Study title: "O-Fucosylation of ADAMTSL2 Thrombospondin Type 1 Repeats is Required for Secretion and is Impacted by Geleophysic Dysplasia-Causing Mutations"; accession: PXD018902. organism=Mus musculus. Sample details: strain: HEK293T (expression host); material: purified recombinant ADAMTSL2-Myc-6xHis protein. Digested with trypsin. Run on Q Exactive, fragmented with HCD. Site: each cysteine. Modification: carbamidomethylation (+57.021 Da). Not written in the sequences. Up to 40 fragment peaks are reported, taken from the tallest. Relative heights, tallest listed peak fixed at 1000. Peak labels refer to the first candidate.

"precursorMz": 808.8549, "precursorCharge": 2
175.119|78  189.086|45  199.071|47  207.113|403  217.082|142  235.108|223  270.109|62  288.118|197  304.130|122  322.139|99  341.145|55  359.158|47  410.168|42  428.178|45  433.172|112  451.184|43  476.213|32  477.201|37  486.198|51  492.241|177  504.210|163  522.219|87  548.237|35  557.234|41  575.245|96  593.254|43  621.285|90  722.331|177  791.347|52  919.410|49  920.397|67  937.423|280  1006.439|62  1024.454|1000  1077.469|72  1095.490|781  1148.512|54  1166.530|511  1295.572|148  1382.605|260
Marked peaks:
mz,ion
1024.45,y9
1095.49,y10
1166.53,y11
207.11,a2
937.42,y8
1382.61,y13
235.11,b2
288.12,int. SEA
722.33,y6
492.24,y4
504.21,b5-H2O
1295.57,y12
217.08,int. SE
304.13,b3-H2O
433.17,b4-H2O
322.14,b3
575.25,b6-H2O
621.29,y5
522.22,b5
175.12,y1
920.40,y8-NH3
1006.44,y9-H2O
270.11,int. SEA-H2O
1148.51,y11-H2O
791.35,y7-H2O
919.41,y8-H2O
199.07,int. SE-H2O
359.16,int. SEAA
189.09,int. ST
451.18,b4
593.25,b6
Proposed peptide: SFSEAASQSTESTER
How sure: very strong
PTMs: none
Molecular formula: C64H101N19O30
Precursor mass error: -0.6 ppm
Explained intensity: 93%
Bond coverage: 10 of 14
Protein match: ADAMTS-like protein 2 (Adamtsl2, Q7TSK7)
Position in protein: 345-359
Precursor neutral mass: 1615.695 Da
Cleavage: one end was not made by the enzyme